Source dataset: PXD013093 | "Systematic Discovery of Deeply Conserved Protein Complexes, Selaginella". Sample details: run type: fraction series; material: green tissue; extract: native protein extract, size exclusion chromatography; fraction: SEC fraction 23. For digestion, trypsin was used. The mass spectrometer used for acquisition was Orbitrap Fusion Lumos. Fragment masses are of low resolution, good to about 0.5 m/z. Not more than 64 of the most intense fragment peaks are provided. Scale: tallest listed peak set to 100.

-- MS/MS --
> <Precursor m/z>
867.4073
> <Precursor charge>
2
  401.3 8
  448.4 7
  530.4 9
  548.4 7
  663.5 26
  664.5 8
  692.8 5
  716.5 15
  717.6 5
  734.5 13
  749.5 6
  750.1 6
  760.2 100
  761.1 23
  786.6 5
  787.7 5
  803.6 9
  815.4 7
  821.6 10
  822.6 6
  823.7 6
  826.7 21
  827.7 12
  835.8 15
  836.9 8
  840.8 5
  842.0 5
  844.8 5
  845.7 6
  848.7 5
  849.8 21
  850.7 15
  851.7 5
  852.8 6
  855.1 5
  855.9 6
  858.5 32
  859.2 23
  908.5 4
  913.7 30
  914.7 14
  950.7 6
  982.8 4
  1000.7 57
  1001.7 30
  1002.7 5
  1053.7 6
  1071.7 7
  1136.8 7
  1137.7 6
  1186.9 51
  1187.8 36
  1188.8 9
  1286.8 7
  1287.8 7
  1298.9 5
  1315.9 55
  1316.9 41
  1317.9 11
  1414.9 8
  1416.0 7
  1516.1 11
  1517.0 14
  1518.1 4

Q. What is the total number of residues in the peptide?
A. 15 residues long.

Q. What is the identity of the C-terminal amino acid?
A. Lysine, written K.

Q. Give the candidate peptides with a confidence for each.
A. AM[Oxidation]TVEWSSYSQSLTK
P(correct): 0.99

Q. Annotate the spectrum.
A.
b4-18	401.3
b5-18	530.4
b5	548.4
y6	663.5
y6+i	664.5
b6-18	716.5
b6	734.5
b7-18	803.6
b7	821.6
b7+i	822.6
y7	826.7
y7+i	827.7
precursor-18^2	858.5
y8	913.7
y8+i	914.7
y9-18	982.8
y9	1000.7
y9+i	1001.7
b9-18	1053.7
b9	1071.7
y10	1186.9
y10+i	1187.8
b11	1286.8
b11+i	1287.8
y11-17	1298.9
y11	1315.9
y11+i	1316.9
y12	1414.9
y12+i	1416.0
y13	1516.1